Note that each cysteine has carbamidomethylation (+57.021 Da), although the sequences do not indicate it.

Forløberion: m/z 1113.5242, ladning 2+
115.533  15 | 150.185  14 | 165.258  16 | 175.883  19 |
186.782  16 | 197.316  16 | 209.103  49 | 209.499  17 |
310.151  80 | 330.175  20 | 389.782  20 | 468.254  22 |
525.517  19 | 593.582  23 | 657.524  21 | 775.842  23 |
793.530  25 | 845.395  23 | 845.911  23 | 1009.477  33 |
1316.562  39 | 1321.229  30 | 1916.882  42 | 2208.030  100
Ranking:
1. AHTPYINIYNCEPANPSEK[Label:13C(6)15N(2)] | low, 60%
2. anything else | low, 40%
Observed mass: 2225.034 Da
Peak assignments: b2 at 209.103, b3 at 310.151, y4 at 468.254, y17^2 at 1009.477, y11 at 1316.562, y16 at 1916.882

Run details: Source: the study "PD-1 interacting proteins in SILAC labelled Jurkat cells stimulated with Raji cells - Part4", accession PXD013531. The sample derives from Homo sapiens. Sample details: strain: Jurkat T cells with heavy-labelled Raji B cells; material: PD-1-OST affinity-purified complexes from cell lysate; extract: Strep-Tactin affinity purification. Protease for the digest: trypsin. The spectra were recorded on Orbitrap Fusion Lumos. Fragment peaks have been charge-reduced to 1+ wherever their charge could be determined.